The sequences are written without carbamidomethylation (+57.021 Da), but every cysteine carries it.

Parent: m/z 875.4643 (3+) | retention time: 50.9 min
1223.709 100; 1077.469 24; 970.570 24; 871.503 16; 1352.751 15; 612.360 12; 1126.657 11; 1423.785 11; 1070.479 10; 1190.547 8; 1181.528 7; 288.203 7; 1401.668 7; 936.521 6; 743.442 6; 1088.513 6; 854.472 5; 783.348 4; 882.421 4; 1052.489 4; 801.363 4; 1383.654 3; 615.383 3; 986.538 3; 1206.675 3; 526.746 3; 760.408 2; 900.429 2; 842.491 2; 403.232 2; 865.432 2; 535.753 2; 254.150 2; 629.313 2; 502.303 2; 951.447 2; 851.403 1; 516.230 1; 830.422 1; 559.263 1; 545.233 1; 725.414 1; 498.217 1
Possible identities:
* EEKELGDVSTLAEPGVVQQLVDLR	99%
PTMs: none
Theoretical neutral mass: 2623.3705 Da
Error: +0.2 ppm
Bond coverage: 16 of 23
Measured neutral mass: 2623.371 Da
Residues whose order the peaks leave open: E1-E4, G6-D7, S9-T10, G15-V16, L23-R24
Peak annotations: {"254.15": "internal PGV", "288.20": "y2", "403.23": "y3", "498.22": "b4-H2O", "502.30": "y4", "516.23": "b4", "535.75": "b10-H2O 2+", "612.36": "y11 2+", "615.38": "y5", "629.31": "b5", "743.44": "y6", "783.35": "b7-H2O", "801.36": "b7", "854.47": "y7-NH3", "871.50": "y7", "882.42": "b8-H2O", "900.43": "b8", "970.57": "y8", "1088.51": "b10", "1126.66": "y10", "1206.68": "y11-NH3", "1223.71": "y11", "1352.75": "y12", "1383.65": "b13-H2O", "1401.67": "b13", "1423.79": "y13"}

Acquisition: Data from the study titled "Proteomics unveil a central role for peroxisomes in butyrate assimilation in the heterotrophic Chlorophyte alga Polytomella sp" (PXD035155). Sample species: Polytomella sp. SAG 198.80. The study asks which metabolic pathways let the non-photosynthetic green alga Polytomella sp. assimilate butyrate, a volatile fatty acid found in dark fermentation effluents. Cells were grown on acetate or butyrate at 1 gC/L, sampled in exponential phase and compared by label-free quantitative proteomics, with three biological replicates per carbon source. Experimental condition: strain: SAG 198.80; material: cells; medium: HBP medium with butyrate (1 gC/L); time: exponential growth phase. Digestion was done with trypsin. The measurements were made on Q Exactive HF.